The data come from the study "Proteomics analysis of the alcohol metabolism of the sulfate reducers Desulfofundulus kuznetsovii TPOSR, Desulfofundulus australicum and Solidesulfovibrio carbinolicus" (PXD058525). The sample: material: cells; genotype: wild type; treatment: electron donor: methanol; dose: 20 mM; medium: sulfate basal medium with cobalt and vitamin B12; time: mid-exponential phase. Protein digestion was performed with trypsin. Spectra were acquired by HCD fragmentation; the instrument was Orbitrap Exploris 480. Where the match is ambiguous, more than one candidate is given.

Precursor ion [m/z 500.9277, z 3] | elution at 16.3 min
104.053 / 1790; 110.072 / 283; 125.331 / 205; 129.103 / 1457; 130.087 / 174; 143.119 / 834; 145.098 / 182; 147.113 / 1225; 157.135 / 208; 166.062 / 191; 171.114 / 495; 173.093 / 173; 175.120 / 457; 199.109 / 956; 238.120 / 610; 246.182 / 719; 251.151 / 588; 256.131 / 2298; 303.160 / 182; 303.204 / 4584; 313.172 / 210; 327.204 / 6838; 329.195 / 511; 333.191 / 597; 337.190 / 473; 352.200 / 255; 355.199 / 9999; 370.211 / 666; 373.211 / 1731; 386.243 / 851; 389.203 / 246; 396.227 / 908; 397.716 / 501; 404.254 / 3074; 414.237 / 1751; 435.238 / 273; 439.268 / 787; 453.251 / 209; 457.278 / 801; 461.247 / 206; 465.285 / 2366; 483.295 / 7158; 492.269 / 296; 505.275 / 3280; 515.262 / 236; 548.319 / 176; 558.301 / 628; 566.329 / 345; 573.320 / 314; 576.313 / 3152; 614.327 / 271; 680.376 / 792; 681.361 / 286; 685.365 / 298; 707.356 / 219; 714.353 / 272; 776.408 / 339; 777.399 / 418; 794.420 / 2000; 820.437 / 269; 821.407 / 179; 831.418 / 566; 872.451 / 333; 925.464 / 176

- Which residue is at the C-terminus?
  Arginine (R).

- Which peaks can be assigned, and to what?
  175.12: y1; 333.19: y3; 505.28: y5; 576.31: y6; 707.36: y7; 821.41: y8; 251.15: b2; 352.20: b3; 453.25: b4; 566.33: b5; 680.38: b6; 794.42: b7; 397.72: b7 2+; 925.46: b8; 558.30: y6-H2O; 435.24: b4-H2O; 548.32: b5-H2O; 776.41: b7-H2O; 777.40: b7-NH3; 389.20: b7-NH3 2+; 104.05: imm. M; 110.07: imm. H

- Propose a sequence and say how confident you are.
  IHTTLNNMATATGR
ID confidence: very high, 99%

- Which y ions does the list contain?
  y1, y3, y5, y6, y7 and y8.

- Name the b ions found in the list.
  b2, b3, b4, b5, b6, b7 and b8.

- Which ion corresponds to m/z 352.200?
  The ion b3 gives the peak at m/z 352.200; it corresponds to the first 3 residues (IHT), charge 1+.